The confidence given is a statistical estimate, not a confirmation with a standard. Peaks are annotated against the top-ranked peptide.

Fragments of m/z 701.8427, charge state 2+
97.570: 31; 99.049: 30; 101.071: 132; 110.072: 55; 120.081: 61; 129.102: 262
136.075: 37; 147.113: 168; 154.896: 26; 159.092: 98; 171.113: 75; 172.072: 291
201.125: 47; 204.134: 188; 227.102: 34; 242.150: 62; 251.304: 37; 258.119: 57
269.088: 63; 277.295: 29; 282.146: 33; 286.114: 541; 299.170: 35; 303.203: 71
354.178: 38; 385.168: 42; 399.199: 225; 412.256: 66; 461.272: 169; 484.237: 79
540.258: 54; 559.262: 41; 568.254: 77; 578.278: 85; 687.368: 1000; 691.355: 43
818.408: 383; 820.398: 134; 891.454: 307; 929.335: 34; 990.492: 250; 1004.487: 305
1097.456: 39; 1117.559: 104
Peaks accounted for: 147.113 = y1 +K | 204.134 = y2 +G | 303.203 = y3 +V | 461.272 = y5 +SA | 687.368 = y7 +PE | 818.408 = y8 +M | 1004.487 = y9 +W | 172.072 = b2 +NG | 286.114 = b3 +N | 399.199 = b4 +L | 129.102 = y1-H2O | 269.088 = b3-NH3 | 568.254 = b5-NH3 | 258.119 = a3 | 171.113 = int. AV | 227.102 = int. PE | 484.237 = int. PESAV | 159.092 = immonium W
Peptide: NGNLWMPESAVGK
Confidence: 0.99
Modified residues: none; Formula: C61H95N17O19S; Monoisotopic mass: 1401.6711 Da; Intensity explained: 69%; Protein match: Copper resistance protein CopC/CopD (NVIE_014310, A0A060HR63); Protein positions: 768-780; Stretches of unproven order: N1-G2, P7-E8, S9-A10

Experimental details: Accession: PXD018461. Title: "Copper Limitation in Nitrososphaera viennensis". Species of origin: Nitrososphaera viennensis EN76. Recorded for this sample: strain: EN76; material: cells; treatment: copper limitation (TETA chelator); time: 13 days; extract: TRIzol protein extract. The digesting enzyme was trypsin. Instrument for these spectra: Q Exactive Plus. The peak lists were processed by MaxQuant, which moves fragments of known charge to their 1+ m/z.